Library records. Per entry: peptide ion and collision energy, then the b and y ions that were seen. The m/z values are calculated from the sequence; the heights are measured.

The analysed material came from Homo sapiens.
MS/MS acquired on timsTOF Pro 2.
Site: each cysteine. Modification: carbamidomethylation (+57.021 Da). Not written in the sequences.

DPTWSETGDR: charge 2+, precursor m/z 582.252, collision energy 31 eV
314.135:564 (b3)
347.167:251 (y3)
448.215:251 (y4)
500.214:129 (b4)
577.258:294 (y5)
587.246:368 (b5)
664.290:1000 (y6)
716.289:178 (b6)
850.369:981 (y7)
951.417:135 (y8)

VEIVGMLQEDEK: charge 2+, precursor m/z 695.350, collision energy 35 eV
229.118:1000 (b2)
276.155:359 (y2)
342.202:750 (b3)
441.271:609 (b4)
498.292:188 (b5)
520.225:609 (y4)
629.333:656 (b6)
648.284:688 (y5)
742.417:156 (b7)
761.368:625 (y6)
892.408:578 (y7)
949.430:875 (y8)
1048.498:312 (y9)
1161.582:344 (y10)

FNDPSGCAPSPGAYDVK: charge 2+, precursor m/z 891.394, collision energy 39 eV
377.146:681 (b3)
561.230:809 (b5)
652.330:1000 (y6)
849.320:596 (b8)
933.468:851 (y9)

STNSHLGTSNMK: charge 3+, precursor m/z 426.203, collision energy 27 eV
278.153:490 (y2)
303.130:122 (b3)
392.196:531 (y3)
444.224:653 (y8^2+)
479.228:684 (y4)
487.740:561 (y9^2+)
544.761:918 (y10^2+)
580.276:235 (y5)
595.285:500 (y11^2+)
637.297:459 (y6)
640.305:418 (b6)
697.326:296 (b7)
750.381:1000 (y7)
798.374:204 (b8)
887.440:122 (y8)

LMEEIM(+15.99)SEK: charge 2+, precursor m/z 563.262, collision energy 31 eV
245.132:590 (b2)
276.155:333 (y2)
363.187:468 (y3)
374.174:244 (b3)
503.217:346 (b4)
510.223:500 (y4)
623.307:622 (y5)
752.349:167 (y6)
850.369:135 (b7)
881.392:1000 (y7)
1012.433:250 (y8)

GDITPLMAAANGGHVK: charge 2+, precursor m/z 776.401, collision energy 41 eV
387.187:1000 (b4)
497.283:295 (y5)
682.363:256 (y7)
753.400:141 (y8)
824.437:436 (y9)
870.439:308 (b9)
1068.562:141 (y11)
1165.615:167 (y12)

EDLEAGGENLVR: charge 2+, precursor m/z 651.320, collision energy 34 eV
245.077:1000 (b2)
387.271:255 (y3)
487.203:286 (b4)
501.314:694 (y4)
558.241:469 (b5)
630.357:449 (y5)
687.378:296 (y6)
744.400:388 (y7)
801.326:112 (b8)
815.437:275 (y8)
944.480:122 (y9)

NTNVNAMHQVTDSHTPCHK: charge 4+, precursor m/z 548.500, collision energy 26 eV
433.701:904 (y7^2+)
444.202:981 (y3)
541.255:904 (y4)
663.299:942 (b12^2+)
779.362:1000 (y6)
881.891:750 (y15^2+)
882.389:404 (b8)

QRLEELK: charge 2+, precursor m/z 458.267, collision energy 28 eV
260.197:48 (y2)
285.167:27 (b2)
389.239:63 (y3)
398.251:133 (b3)
527.294:286 (b4)
631.366:72 (y5)
656.336:1000 (b5)
769.420:181 (b6)
787.467:61 (y6)

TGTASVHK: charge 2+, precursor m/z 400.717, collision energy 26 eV
284.172:713 (y2)
383.240:155 (y3)
470.272:884 (y4)
541.309:1000 (y5)
642.357:488 (y6)
654.321:202 (b7)
699.378:380 (y7)